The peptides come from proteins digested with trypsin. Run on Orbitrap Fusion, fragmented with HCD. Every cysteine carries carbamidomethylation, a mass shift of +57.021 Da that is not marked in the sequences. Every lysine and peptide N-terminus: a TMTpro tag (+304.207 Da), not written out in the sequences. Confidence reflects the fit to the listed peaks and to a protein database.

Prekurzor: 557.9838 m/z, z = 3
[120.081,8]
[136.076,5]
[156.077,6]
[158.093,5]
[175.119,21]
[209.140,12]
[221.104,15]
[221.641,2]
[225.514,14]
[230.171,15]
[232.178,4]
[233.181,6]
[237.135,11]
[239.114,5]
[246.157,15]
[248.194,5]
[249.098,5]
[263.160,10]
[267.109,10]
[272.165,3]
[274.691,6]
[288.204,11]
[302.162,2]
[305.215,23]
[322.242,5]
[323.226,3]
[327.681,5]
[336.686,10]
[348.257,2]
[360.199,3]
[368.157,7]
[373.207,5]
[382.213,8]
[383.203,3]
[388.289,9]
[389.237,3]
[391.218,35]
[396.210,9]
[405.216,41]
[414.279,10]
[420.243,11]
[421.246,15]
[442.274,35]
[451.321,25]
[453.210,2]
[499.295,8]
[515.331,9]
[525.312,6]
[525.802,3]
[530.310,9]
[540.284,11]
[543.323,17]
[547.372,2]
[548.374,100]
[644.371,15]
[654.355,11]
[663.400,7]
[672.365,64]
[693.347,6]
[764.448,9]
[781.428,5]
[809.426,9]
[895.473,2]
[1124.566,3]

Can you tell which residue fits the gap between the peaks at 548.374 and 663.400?
The interval measures 115.026 and matches aspartate (D), residue mass 115.027.

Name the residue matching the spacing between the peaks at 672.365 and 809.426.
Taking the difference yields 137.061, in agreement with histidine (H), residue mass 137.059.

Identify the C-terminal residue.
Lysine, i.e. K.

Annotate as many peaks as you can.
y2: 548.374
b3: 672.365
b4 2+: 405.216
b1: 442.274
y1: 451.321
cleaved tag: 305.215
b2: 543.323
a3: 644.371
int(HV-CO): 209.140
int(HV): 237.135
b3-H2O: 654.355
a1: 414.279
b3 2+: 336.686
int(EH): 267.109
b2-H2O 2+: 263.160
b4-H2O 2+: 396.210
y4: 764.448
a2: 515.331
b4: 809.426
int(TEH): 368.157
y3: 663.400
y2 2+: 274.691
b2-H2O: 525.312
int(EH-H2O): 249.098
b3-H2O 2+: 327.681
a4: 781.428
int(EH-CO): 239.114
b2 2+: 272.165
b7: 1124.566
b1 2+: 221.641
int(HVTD): 453.210

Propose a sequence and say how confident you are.
HTEHVTDPK - confident